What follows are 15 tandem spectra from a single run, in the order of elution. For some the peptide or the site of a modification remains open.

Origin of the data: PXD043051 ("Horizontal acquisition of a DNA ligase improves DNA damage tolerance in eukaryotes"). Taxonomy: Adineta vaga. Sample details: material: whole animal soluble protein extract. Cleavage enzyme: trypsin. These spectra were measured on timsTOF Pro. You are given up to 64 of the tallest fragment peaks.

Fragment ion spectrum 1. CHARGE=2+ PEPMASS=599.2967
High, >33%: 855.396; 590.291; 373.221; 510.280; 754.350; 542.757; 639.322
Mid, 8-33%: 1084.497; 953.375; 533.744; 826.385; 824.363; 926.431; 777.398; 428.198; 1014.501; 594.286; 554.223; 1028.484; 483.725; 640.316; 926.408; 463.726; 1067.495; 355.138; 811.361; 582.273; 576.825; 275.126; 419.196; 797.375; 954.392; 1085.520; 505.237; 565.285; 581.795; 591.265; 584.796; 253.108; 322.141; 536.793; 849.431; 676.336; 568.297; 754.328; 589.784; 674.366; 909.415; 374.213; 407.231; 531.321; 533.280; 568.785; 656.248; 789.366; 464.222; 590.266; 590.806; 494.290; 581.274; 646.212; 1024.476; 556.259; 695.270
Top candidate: LGTATDEHPTR
Confidence: 99%
Other contenders: none
Molecular formula: C49H80N16O19; Precursor neutral mass: 1196.579 Da
Peak assignments:
y7 855.396
prec-18^2+ 590.291
y3 373.221
y4 510.280
y6 754.350
y10^2+ 542.757
y5 639.322
y10 1084.497
y10-18^2+ 533.744
y8 926.431
y7^2+ 428.198
y8^2+ 463.726
y7-18^2+ 419.196
y9-18^2+ 505.237
y8-17 909.415

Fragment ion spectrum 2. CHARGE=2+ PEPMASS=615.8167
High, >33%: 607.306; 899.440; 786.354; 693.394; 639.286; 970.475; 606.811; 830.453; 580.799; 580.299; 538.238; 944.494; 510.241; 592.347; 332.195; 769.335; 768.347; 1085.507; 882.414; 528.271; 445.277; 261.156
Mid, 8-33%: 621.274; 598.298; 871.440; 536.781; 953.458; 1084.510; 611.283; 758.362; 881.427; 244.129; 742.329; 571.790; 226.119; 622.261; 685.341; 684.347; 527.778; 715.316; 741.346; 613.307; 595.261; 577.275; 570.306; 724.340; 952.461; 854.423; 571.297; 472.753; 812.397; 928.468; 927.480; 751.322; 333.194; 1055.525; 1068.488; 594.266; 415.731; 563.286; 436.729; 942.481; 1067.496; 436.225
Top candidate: SAQNHTFIANK
Confidence: 99%
Other contenders: none
Molecular formula: C53H83N17O17; Precursor neutral mass: 1229.619 Da
Peak assignments:
prec-17^2+ 607.306
b8 899.440
b7 786.354
y6 693.394
b6 639.286
b9 970.475
prec-18^2+ 606.811
y7 830.453
b5 538.238
y8 944.494
a5 510.241
y5 592.347
y3 332.195
b7-18 768.347
b8-17 882.414
y9-17^2+ 528.271
y4 445.277
y2 261.156
b6-18 621.274
a8 871.440
y9^2+ 536.781
b10 1084.510
a7 758.362
b8-18 881.427
y2-17 244.129
b6-17 622.261
y9-18^2+ 527.778
b9-18 952.461
y8^2+ 472.753
y9-17 1055.525
y7^2+ 415.731
a9 942.481
b10-17 1067.496

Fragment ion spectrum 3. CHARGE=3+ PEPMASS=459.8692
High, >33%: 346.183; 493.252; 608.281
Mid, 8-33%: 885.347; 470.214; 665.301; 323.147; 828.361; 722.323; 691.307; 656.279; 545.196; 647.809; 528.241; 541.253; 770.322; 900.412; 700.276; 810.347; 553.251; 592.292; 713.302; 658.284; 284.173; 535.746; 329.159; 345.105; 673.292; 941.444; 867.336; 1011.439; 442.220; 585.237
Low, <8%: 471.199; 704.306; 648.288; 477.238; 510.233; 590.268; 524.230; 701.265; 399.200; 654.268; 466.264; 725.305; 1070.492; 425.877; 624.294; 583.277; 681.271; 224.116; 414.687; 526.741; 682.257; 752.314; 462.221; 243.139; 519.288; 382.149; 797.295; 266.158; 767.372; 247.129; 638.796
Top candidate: ANHFADGGDFGNR
Confidence: 99%
Other contenders: none
Molecular formula: C58H80N20O20; Precursor neutral mass: 1376.586 Da
Peak assignments:
y3 346.183
y4 493.252
y5 608.281
b9 885.347
b4 470.214
y6 665.301
b3 323.147
y7 722.323
b6 656.279
b5 541.253
b8 770.322
b7 713.302
y3-17 329.159
int(DGGD) 345.105
b9-18 867.336
a4 442.220
int(HFAD) 471.199
y7-18 704.306
y5-18 590.268
b5-17 524.230
b8-18 752.314
y4^2+ 247.129

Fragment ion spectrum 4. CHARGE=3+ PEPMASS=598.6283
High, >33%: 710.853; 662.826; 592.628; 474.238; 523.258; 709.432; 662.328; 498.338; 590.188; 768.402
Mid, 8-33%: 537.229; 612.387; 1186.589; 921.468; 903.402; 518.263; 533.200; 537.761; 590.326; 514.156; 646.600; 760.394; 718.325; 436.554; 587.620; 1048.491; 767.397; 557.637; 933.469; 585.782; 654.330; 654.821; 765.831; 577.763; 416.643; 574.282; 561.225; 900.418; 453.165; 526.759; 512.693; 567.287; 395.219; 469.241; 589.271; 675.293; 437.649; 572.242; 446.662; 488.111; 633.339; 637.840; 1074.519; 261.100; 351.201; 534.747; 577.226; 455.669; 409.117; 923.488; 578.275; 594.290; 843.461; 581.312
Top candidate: EMLPHIGITQHC(cam)ETK
Confidence: 90%
Other contenders: none
Molecular formula: C76H124N22O24S2; Precursor neutral mass: 1792.863 Da
Peak assignments:
y12^2+ 710.853
y11^2+ 13C 662.826
prec-18^3+ 592.628
y12^3+ 474.238
y11^2+ 662.328
y4 537.229
y10 1186.589
y7 903.402
y13^2+ 767.397

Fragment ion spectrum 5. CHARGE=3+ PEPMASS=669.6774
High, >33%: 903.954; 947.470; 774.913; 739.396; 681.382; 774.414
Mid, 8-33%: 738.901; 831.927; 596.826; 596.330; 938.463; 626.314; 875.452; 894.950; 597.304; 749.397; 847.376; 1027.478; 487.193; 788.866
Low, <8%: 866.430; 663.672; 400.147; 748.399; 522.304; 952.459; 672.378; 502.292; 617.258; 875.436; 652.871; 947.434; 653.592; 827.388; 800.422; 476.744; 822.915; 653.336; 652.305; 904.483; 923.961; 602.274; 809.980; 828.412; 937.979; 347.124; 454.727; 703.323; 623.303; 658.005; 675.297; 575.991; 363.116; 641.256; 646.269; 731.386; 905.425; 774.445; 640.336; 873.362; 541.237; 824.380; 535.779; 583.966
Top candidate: LSGSDADGISTVRPEIYAR
Confidence: 99%
Other contenders: none
Molecular formula: C85H139N25O31; Precursor neutral mass: 2006.010 Da
Peak assignments:
y17^2+ 903.954
y18^2+ 947.470
y14^2+ 13C 774.913
y13^2+ 13C 739.396
y12^2+ 681.382
y14^2+ 774.414
y13^2+ 738.901
y15^2+ 831.927
y10^2+ 13C 596.826
y10^2+ 596.330
y18-18^2+ 938.463
y17-18^2+ 894.950
y16-18^2+ 866.430
prec-18^3+ 663.672
y6 748.399
y4 522.304
y12-18^2+ 672.378
y8^2+ 502.292
y16^2+ 875.436
y11^2+ 652.871
y15-18^2+ 822.915
b7 646.269
y16^3+ 583.966

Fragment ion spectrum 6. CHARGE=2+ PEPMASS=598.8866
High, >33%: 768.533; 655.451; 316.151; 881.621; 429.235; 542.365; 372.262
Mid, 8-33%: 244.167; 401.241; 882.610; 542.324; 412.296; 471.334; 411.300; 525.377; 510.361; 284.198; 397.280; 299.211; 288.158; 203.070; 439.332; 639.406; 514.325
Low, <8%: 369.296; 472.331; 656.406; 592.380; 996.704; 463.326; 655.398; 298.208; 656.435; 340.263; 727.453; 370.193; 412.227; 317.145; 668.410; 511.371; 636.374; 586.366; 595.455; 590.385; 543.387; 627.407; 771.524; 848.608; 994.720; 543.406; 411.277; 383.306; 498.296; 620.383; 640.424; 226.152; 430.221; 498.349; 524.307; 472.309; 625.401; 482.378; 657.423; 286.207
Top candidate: SDLLILAVKPK
Confidence: 99%
Other contenders: none
Molecular formula: C56H101N13O15; Precursor neutral mass: 1195.759 Da
Peak assignments:
y7 768.533
y6 655.451
b3 316.151
y8 881.621
b4 429.235
y5 542.365
y3 372.262
y2 244.167
a4 401.241
b5 542.324
int(LAVK) 412.296
y4 471.334
int(LILA) 411.300
int(LAV) 284.198
int(ILAV) 397.280
int(AVK) 299.211
a3 288.158
b2 203.070
a5 514.325
b6 655.398
int(LLI) 340.263
a6 627.407
y9 994.720
b5-18 524.307

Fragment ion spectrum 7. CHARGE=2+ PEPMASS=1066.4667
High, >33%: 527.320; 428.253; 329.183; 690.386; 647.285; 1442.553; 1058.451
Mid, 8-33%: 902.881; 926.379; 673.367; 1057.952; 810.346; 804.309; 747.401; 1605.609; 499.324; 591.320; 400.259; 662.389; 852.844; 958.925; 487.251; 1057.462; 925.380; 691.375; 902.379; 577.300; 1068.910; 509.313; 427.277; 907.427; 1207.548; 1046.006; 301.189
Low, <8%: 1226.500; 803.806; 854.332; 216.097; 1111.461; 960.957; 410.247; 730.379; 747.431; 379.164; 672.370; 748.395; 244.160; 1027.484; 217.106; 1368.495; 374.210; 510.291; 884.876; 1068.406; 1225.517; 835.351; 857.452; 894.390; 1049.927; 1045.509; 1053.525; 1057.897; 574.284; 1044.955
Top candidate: TNIVVYGC(cam)NWDYC(cam)NEPK
Confidence: 99%
Other contenders: none
Molecular formula: C93H134N24O30S2; Precursor neutral mass: 2130.919 Da
Peak assignments:
b5 527.320
b4 428.253
b3 329.183
b6 690.386
y5 647.285
y11 1442.553
prec-17^2+ 13C 1058.451
b6-17 673.367
prec-17^2+ 1057.952
y6 810.346
b7 747.401
y12 1605.609
a5 499.324
a4 400.259
a6 662.389
y13^2+ 852.844
y15^2+ 958.925
y4 487.251
prec-18^2+ 1057.462
y7 925.380
y14^2+ 902.379
b5-18 509.313
b8 907.427
b10 1207.548
a3 301.189
b2 216.097
y8 1111.461
b4-18 410.247
b7-17 730.379
b6-18 672.370
y10-17 1368.495
b5-17 510.291
y9 1225.517

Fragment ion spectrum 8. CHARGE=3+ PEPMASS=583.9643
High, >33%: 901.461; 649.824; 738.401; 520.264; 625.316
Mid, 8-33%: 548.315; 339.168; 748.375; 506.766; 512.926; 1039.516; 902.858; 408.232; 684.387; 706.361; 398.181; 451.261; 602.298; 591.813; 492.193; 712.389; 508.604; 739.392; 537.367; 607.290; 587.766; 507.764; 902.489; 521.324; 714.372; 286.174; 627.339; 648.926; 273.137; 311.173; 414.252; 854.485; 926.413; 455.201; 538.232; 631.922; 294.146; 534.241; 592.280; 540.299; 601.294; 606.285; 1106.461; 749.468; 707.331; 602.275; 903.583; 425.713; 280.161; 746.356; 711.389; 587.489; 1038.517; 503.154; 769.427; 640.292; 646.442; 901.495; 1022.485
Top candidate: (pyro)-QNILPYHYLGMVYR
Confidence: 99%
Other contenders: none
Molecular formula: C83H120N20O20S; Precursor neutral mass: 1748.871 Da
Peak assignments:
y7 901.461
y10^2+ 649.824
y6 738.401
y5 625.316
b3 339.168
y11^2+ 706.361
int(PYH) 398.181
a3 311.173
y9^2+ 601.294
y8 1038.517

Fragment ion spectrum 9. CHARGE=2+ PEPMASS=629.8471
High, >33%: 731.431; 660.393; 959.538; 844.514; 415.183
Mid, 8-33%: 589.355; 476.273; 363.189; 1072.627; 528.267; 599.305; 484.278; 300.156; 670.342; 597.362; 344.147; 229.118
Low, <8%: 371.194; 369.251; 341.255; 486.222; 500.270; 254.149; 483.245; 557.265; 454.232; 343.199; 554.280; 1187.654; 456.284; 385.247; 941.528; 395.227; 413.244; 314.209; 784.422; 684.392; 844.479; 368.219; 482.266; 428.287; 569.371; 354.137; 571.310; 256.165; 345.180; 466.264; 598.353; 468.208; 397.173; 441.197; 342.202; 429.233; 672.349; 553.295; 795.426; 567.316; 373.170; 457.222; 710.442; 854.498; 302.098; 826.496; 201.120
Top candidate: ADLDLAAIISEK
Confidence: 99%
Other contenders: none
Molecular formula: C55H95N13O20; Precursor neutral mass: 1257.680 Da
Peak assignments:
y7 731.431
y6 660.393
y9 959.538
y8 844.514
b4 415.183
y5 589.355
y4 476.273
y3 363.189
y10 1072.627
b5 528.267
b6 599.305
b3 300.156
b7 670.342
int(DLD) 344.147
int(DL) 229.118
int(DLAA) 371.194
int(LAAI) 369.251
a5 500.270
y11 1187.654
int(AIIS) 385.247
y9-18 941.528
int(LDLA) 413.244
int(IIS) 314.209
a6 571.310
int(LAA) 256.165
y3-18 345.180
b4-18 397.173
int(LDL) 342.202

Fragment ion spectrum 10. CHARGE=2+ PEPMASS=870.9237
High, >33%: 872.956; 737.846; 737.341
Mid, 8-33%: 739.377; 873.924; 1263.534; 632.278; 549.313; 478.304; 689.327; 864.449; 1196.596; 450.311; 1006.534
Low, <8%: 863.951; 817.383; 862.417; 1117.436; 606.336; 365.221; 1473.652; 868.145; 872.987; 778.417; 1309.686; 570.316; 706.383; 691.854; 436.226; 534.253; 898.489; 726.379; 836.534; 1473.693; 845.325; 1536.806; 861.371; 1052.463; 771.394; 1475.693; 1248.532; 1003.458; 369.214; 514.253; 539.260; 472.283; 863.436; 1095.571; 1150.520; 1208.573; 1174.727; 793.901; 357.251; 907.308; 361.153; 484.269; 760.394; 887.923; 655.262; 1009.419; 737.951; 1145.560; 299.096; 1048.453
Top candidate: GPIPLPDDDDSFDPIK
Confidence: 90%
Other contenders: none
Molecular formula: C78H117N17O28; Precursor neutral mass: 1739.833 Da
Peak assignments:
y13^2+ 13C 737.846
y13^2+ 737.341
y11 1263.534
y11^2+ 632.278
b5 478.304
a5 450.311
prec-17^2+ 862.417
b4 365.221
y6 706.383
y13 1473.693
y4 472.283
y14^2+ 793.901
y3 357.251

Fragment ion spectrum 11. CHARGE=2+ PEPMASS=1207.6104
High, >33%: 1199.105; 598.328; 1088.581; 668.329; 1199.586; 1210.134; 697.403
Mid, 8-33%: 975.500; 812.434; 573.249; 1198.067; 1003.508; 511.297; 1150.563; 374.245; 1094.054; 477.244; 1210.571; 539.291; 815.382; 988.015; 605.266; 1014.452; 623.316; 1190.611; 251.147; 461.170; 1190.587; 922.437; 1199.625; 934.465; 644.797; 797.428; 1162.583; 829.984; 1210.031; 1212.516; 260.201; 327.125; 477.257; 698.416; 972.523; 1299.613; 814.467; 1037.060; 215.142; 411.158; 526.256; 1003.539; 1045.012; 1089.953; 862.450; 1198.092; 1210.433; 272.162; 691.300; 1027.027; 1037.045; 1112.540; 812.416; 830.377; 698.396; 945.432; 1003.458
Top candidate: LDDQTLEQQNLLYELSHINK
Confidence: 90%
Other contenders: none
Molecular formula: C105H168N28O37; Precursor neutral mass: 2413.206 Da
Peak assignments:
prec-17^2+ 1199.105
y5 598.328
b6-18 668.329
b5 573.249
y8 1003.508
y4 511.297
y3 374.245
b7 815.382
y17-18^2+ 1027.027

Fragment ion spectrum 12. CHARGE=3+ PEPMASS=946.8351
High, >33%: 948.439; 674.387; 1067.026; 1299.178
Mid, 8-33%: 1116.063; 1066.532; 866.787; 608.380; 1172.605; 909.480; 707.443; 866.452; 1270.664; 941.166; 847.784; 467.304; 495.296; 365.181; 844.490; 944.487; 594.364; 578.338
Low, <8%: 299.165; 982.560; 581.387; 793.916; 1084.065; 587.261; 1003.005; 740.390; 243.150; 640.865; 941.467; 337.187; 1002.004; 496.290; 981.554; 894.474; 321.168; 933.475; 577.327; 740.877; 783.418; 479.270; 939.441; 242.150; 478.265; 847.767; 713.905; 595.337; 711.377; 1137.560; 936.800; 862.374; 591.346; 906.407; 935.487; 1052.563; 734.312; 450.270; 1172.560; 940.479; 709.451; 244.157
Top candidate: INGPVLIEDTSLC(cam)FNALHGLPGPYIK
Confidence: 80%
Other contenders: INGPLVIEDTSLC(cam)FNALHGLPGPYIK - 10%
These differ by one swap of neighbours.
Precursor neutral mass: 2837.483 Da
Peak assignments (best match):
y6 674.387
y19^2+ 13C 1067.026
y19^2+ 1066.532
b7 707.443
prec-17^3+ 941.166
b4-17 365.181
y8 844.490
y17^2+ 944.487
b6 594.364
y14^2+ 793.916
y18^2+ 1002.004
y9 981.554
y5 577.327
y13^2+ 713.905
y17-18^2+ 935.487
b10 1052.563

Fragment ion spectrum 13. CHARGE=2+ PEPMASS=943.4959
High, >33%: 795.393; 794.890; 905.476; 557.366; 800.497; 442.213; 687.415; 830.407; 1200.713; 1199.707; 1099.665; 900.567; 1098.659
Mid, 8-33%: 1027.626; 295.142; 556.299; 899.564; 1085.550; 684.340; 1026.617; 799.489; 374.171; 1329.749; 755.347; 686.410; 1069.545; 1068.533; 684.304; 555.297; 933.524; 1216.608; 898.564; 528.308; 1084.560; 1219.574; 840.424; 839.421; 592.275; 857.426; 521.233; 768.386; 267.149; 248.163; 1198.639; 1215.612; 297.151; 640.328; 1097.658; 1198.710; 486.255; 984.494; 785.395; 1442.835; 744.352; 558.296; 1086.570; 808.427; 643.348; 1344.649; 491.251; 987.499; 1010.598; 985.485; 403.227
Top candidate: IIAPFEFYPELYLDR
Confidence: 99%
Other contenders: none
Molecular formula: C93H132N18O24; Precursor neutral mass: 1884.977 Da
Peak assignments:
y12^2+ 13C 795.393
y12^2+ 794.890
y7 905.476
y13^2+ 830.407
y8 13C 1069.545
y8 1068.533
y9 13C 1216.608
y9 1215.612
y6 808.427
y10 1344.649
y3 403.227

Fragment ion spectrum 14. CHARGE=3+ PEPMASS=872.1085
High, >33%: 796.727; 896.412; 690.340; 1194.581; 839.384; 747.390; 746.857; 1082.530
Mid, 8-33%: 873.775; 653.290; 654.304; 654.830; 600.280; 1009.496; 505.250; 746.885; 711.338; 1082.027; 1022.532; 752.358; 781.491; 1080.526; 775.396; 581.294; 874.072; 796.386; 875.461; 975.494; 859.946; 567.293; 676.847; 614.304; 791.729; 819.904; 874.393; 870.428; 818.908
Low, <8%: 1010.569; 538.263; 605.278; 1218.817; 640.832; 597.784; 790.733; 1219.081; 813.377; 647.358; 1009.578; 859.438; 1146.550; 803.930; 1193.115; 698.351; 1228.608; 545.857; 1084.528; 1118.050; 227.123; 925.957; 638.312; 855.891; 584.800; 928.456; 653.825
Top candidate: LLPGAPDSLHSLWFAIGSVDSFER
Confidence: 90%
Other contenders: none
Molecular formula: C121H180N30O35; Precursor neutral mass: 2613.304 Da
Peak assignments:
y22^3+ 796.727
y8 896.412
y22^2+ 1194.581
y7 839.384
y19^2+ 13C 1082.530
y5 653.290
y9 1009.496
y9^2+ 505.250
y19^2+ 1082.027
y6 752.358
y10 1080.526
y11^2+ 614.304
y4 538.263

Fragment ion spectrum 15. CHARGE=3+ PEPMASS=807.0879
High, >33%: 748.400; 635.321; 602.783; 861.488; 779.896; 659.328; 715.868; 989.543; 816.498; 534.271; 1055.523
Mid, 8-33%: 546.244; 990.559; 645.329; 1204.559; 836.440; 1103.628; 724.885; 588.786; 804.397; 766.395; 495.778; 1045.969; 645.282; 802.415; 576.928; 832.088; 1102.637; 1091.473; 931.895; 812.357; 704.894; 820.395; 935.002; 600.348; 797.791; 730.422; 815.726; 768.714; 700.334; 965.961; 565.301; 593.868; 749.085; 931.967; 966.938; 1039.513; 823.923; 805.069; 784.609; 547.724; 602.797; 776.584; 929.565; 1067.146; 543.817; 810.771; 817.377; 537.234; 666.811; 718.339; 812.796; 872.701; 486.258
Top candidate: YGDDLRQDQLILQIITLMDR
Confidence: 90%
Other contenders: none
Molecular formula: C105H175N29O34S; Precursor neutral mass: 2418.242 Da
Peak assignments:
y6 748.400
y5 635.321
b10^2+ 602.783
y7 861.488
b13^2+ 779.896
b11^2+ 659.328
b12^2+ 715.868
y8 989.543
y4 534.271
b9^2+ 546.244
b10 1204.559
b14^2+ 836.440
y9 1102.637
b9 1091.473
b16-17^2+ 935.002
b9-18^2+ 537.234